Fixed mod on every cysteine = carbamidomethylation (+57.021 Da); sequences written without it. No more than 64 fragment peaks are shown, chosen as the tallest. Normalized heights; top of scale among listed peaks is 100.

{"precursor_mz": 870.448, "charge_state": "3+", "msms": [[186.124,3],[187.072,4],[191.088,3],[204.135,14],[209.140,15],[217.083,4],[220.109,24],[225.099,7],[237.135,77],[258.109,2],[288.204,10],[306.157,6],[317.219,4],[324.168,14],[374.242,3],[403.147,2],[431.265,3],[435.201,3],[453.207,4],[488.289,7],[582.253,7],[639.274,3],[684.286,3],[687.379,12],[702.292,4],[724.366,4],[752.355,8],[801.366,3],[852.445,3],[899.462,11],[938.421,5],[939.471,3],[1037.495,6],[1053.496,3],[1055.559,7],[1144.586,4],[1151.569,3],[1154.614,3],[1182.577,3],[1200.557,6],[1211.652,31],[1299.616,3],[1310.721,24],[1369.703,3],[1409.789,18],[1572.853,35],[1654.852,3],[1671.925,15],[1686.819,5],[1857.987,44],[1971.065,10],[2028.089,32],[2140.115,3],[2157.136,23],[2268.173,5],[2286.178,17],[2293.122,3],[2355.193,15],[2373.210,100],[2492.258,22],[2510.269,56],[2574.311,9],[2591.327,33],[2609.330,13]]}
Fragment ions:
| m/z | ion |
|---|---|
| 204.135 | y2 |
| 317.219 | y3 |
| 374.242 | y4 |
| 431.265 | y5 |
| 488.289 | y6 |
| 687.379 | y8 |
| 899.462 | y10 |
| 1055.559 | y11 |
| 1211.652 | y13 |
| 1310.721 | y14 |
| 1409.789 | y15 |
| 1572.853 | y16 |
| 1671.925 | y17 |
| 1857.987 | y19 |
| 1971.065 | y20 |
| 2028.089 | y21 |
| 2157.136 | y22 |
| 2286.178 | y23 |
| 2373.210 | y24 |
| 2510.269 | y25 |
| 237.135 | b2 |
| 324.168 | b3 |
| 453.207 | b4 |
| 582.253 | b5 |
| 639.274 | b6 |
| 752.355 | b7 |
| 938.421 | b9 |
| 1037.495 | b10 |
| 1200.557 | b11 |
| 1299.616 | b12 |
| 2293.122 | b23 |
| 186.124 | y2-H2O |
| 2140.115 | y22-NH3 |
| 2268.173 | y23-H2O |
| 2355.193 | y24-H2O |
| 2492.258 | y25-H2O |
| 306.157 | b3-H2O |
| 435.201 | b4-H2O |
| 209.140 | a2 |
| 724.366 | a7 |
| 2609.330 | prec |
| 187.072 | internal-EG |
| 217.083 | internal-SE |
| 225.099 | internal-HS |
| 403.147 | internal-SEEG |
Putative IDs:
* VHSEEGLGEVYVVGVRPDAQGGGLGK, probability 0.99
Molecular formula: C113H181N33O38
Share of listed intensity explained: 85%
Protein match: Mycothiol acetyltransferase (mshD2, A0ABY3Z5N6)
Residues: 239-264
Order taken from the database: G8-E9, G14-V15, P17-D18, A19-Q20, G25-K26

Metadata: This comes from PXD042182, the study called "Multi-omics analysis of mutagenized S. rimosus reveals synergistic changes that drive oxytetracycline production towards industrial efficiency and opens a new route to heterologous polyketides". In terms of species, the sample is from Streptomyces rimosus subsp. rimosus. The sample: material: cells. The proteins had been digested by trypsin. Spectra from Q Exactive HF. These are deconvoluted peaks, so an ion of higher charge, the precursor included, can appear at its 1+ m/z.